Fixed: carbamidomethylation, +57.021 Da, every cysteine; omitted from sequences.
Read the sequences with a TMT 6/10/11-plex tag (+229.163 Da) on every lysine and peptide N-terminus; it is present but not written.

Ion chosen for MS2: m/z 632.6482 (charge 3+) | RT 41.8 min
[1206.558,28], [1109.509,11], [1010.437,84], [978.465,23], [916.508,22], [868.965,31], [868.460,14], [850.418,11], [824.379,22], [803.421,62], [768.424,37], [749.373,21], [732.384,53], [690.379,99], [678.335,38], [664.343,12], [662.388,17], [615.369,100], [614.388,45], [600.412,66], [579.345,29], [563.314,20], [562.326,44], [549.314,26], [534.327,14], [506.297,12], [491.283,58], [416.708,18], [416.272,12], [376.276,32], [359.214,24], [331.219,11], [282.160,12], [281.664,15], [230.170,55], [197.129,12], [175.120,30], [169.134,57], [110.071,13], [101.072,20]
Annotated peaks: 175.120 = y1, 549.314 = y4, 664.343 = y5, 824.379 = y6, 1010.437 = y8, 1109.509 = y9, 1206.558 = y10, 491.283 = b2, 562.326 = b3, 690.379 = b4, 534.327 = a3, 662.388 = a4, 101.072 = imm. Q, 230.170 = tag ion
Ranked matches:
  FNAQPVGECDFNIR, 0.99
Modifications: only the fixed ones; Theoretical neutral mass: 1894.9199 Da; Mass error: +1.5 ppm; Cleavages seen: 9 of 13; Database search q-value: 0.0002; Measured neutral mass: 1894.923 Da; Order not shown by the fragments: F1-N2, G7-E8, F11-I13
Likely also present: SVM[Oxidation]DATQIAGLNCLR (3+, m/z 632.00): 416.272 = b2, 678.335 = b4, 732.384 = y6, 749.373 = b5, 803.421 = y7, 850.418 = b6, 916.508 = y8

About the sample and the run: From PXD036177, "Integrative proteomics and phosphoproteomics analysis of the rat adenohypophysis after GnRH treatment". The analysed material came from Rattus norvegicus. The sample: material: adenohypophysis; multiplexed conditions: negative control and GnRH (gonadorelin) treated. Enzymatic digestion was performed using trypsin. Fragmentation by HCD; spectra measured on Q Exactive HF.